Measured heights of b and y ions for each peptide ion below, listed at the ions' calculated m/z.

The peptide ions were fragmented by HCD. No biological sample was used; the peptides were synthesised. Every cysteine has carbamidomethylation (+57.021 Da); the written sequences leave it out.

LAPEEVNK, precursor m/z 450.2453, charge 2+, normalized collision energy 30
147.1128  4 <y1>
185.1284  12 <b2>
261.1557  4 <y2>
358.1847  100 <y6^2+>
360.2242  3 <y3>
393.7032  3 <y7^2+>
489.2667  7 <y4>
618.3093  10 <y5>
715.3621  33 <y6>
786.3992  9 <y7>

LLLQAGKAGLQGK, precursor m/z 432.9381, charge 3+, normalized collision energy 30
147.1128  7 <y1>
204.1343  24 <y2>
227.1754  49 <b2>
332.1928  10 <y3>
340.2595  1 <b3>
351.2189  3 <y7^2+>
379.7296  6 <y8^2+>
415.2481  26 <y9^2+>
445.2769  4 <y4>
468.3181  1 <b4>
479.2774  35 <y10^2+>
502.2984  22 <y5>
535.8195  100 <y11^2+>
573.3355  34 <y6>
592.3615  39 <y12^2+>
701.4304  8 <y7>
758.4519  39 <y8>
829.4890  85 <y9>
852.5302  1 <b9>
957.5476  10 <y10>

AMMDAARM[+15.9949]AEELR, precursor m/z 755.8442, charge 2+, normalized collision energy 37
175.1190  76 <y1>
203.0849  31 <b2>
288.2030  100 <y2>
417.2456  19 <y3>
531.7717  11 <y9^2+>
546.2882  6 <y4>
617.3253  24 <y5>
747.3276  18 <b7>
1223.4854  7 <b11>

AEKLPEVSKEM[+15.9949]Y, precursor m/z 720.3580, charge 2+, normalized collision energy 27
182.0812  1 <y1>
201.0870  4 <b2>
329.1166  2 <y2>
329.1819  17 <b3>
442.2660  62 <b4>
458.1591  1 <y3>
499.7286  4 <y8^2+>
539.3188  1 <b5>
556.2706  2 <y9^2+>
586.2542  5 <y4>
620.3181  8 <y10^2+>
629.8210  3 <b11^2+>
668.3614  1 <b6>
673.2861  11 <y5>
684.8394  1 <y11^2+>
767.4298  3 <b7>
772.3546  6 <y6>
854.4618  1 <b8>
901.3972  3 <y7>
982.5568  1 <b9>
998.4500  100 <y8>
1111.5339  13 <y9>
1239.6289  1 <y10>

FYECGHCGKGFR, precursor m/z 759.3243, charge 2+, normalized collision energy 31
175.1190  34 <y1>
311.1390  73 <b2>
322.1874  10 <y2>
379.2088  57 <y3>
431.2111  16 <y7^2+>
440.1816  27 <b3>
459.7218  14 <y8^2+>
507.3038  11 <y4>
539.7371  90 <y9^2+>
564.3253  58 <y5>
600.2123  3 <b4>
604.2584  86 <y10^2+>
657.2337  3 <b5>
685.7900  84 <y11^2+>
724.3559  100 <y6>
794.2927  20 <b6>
861.4148  45 <y7>
918.4363  85 <y8>
954.3233  11 <b7>
1011.3447  4 <b8>
1078.4669  79 <y9>
1139.4397  11 <b9>
1196.4612  3 <b10>
1207.5095  79 <y10>
1343.5295  5 <b11>
1370.5729  6 <y11>

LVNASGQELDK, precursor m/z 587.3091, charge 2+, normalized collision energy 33
147.1128  46 <y1>
213.1598  34 <b2>
327.2027  18 <b3>
375.2238  13 <y3>
530.7671  21 <y10^2+>
689.3464  37 <y6>
776.3785  52 <y7>
847.4156  35 <y8>
961.4585  100 <y9>

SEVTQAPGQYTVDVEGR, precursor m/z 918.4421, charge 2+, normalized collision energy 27
175.1190  1 <y1>
217.0819  8 <b2>
232.1404  3 <y2>
316.1503  6 <b3>
361.1830  3 <y3>
417.1980  6 <b4>
460.2514  5 <y4>
545.2566  3 <b5>
575.2784  5 <y5>
610.7990  10 <y11^2+>
616.2937  15 <b6>
646.3175  6 <y12^2+>
674.3468  2 <y6>
710.3468  1 <y13^2+>
760.8706  2 <y14^2+>
775.3945  4 <y7>
810.4048  1 <y15^2+>
898.4265  1 <b9>
938.4578  6 <y8>
1061.4899  1 <b10>
1066.5164  2 <y9>
1123.5378  5 <y10>
1220.5906  100 <y11>
1261.6060  1 <b12>
1291.6277  24 <y12>
1419.6863  4 <y13>
1520.7340  3 <y14>

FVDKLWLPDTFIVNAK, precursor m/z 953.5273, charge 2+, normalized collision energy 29
147.1128  4 <y1>
218.1499  6 <y2>
247.1441  7 <b2>
332.1928  16 <y3>
362.1711  10 <b3>
431.2613  18 <y4>
490.2660  18 <b4>
544.3453  6 <y5>
603.3501  48 <b5>
608.3240  1 <b10^2+>
691.4138  4 <y6>
738.4003  1 <b12^2+>
772.9454  4 <y13^2+>
789.4294  24 <b6>
792.4614  11 <y7>
830.4589  4 <y14^2+>
880.4745  2 <b15^2+>
902.5134  41 <b7>
907.4883  3 <y8>
1004.5411  100 <y9>
1114.5931  1 <b9>
1117.6252  38 <y10>
1215.6409  2 <b10>
1303.7045  47 <y11>
1362.7092  3 <b11>
1416.7886  16 <y12>
1475.7933  2 <b12>
1574.8617  1 <b13>

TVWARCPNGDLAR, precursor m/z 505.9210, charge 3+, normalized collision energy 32
175.1190  5 <y1>
201.1234  7 <b2>
246.1561  1 <y2>
359.2401  10 <y3>
371.6957  1 <y7^2+>
451.7111  1 <y8^2+>
474.2671  1 <y4>
521.7480  1 <b9^2+>
529.7617  3 <y9^2+>
531.2885  3 <y5>
565.2802  17 <y10^2+>
645.3315  1 <y6>
658.3198  100 <y11^2+>
707.8541  2 <y12^2+>
742.3842  4 <y7>
902.4149  2 <y8>
1042.4888  1 <b9>

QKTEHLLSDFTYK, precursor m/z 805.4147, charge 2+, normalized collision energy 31
147.1128  51 <y1>
310.1761  66 <y2>
558.2922  47 <y4>
677.3379  43 <y11^2+>
760.3512  100 <y6>
873.4352  74 <y7>
986.5193  40 <y8>
1123.5782  37 <y9>
1252.6208  47 <y10>
1353.6685  40 <y11>

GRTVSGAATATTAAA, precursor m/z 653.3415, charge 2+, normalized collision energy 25
161.0921  22 <y2>
232.1292  14 <y3>
315.1719  3 <b7^2+>
333.1768  3 <y4>
414.2459  5 <b4>
487.2567  4 <b11^2+>
537.7805  49 <b12^2+>
558.2994  7 <b6>
573.2991  100 <b13^2+>
608.8177  39 <b14^2+>
629.3365  8 <b7>
700.3737  15 <b8>
801.4213  11 <b9>
1074.5538  24 <b12>
1145.5909  28 <b13>

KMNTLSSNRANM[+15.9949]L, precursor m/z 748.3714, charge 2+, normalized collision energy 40
132.1019  5 <y1>
260.1427  49 <b2>
279.1373  10 <y2>
374.1856  26 <b3>
393.1802  6 <y3>
475.2333  14 <b4>
552.2849  6 <b10^2+>
588.3174  13 <b5>
609.3064  13 <b11^2+>
620.3185  9 <y5>
682.8241  5 <b12^2+>
734.3614  9 <y6>
821.3934  27 <y7>
908.4254  100 <y8>
1021.5095  34 <y9>
1032.5255  8 <b9>
1103.5626  9 <b10>
1122.5571  23 <y10>
1236.6001  37 <y11>
1367.6406  11 <y12>